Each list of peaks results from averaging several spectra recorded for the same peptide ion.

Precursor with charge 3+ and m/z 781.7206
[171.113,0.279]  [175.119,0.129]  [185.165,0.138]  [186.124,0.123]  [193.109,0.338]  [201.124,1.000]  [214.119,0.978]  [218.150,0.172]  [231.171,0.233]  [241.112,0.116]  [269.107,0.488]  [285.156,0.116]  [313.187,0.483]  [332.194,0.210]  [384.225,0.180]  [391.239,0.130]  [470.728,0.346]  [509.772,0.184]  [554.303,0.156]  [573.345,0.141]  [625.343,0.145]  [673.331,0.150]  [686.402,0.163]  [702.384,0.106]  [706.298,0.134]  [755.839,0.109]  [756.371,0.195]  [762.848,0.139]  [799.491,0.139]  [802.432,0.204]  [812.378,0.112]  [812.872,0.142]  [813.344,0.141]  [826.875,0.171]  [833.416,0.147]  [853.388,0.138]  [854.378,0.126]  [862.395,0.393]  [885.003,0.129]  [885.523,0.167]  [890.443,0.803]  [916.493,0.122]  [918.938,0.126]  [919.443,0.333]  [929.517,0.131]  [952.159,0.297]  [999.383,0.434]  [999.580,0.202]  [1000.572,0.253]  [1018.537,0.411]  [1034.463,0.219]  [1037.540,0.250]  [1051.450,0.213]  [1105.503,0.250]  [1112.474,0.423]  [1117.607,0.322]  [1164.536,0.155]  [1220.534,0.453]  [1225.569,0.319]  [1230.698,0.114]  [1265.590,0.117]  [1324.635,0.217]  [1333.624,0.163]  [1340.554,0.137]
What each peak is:
y2	218.150
y18(2+)	916.493
b2	269.107
b7	813.344
b9	999.383
b10	1112.474
b11	1225.569
b12	1324.635
y2-NH3	201.124
b15-NH3(2+)	812.378
a2	241.112
b15-NH3(2+) iso1	812.872
Candidate: HMGWTEAADLIVKGMEGAIN[Deamidated]AK
Conf.: probable, 90%
Competing matches: none in contention
Modifications: deamidation on N20; Monoisotopic mass: 2342.1399 Da; Share of listed intensity explained: 24%; Source protein: Isocitrate dehydrogenase [NADP] (icd, P08200); Residues: 366-387; Order not shown by the fragments: H1-M2, G3-W4, T5-A7, A8-D9, K13-N20, A21-K22

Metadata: In terms of species, the sample is from Escherichia coli. Fragmented by HCD.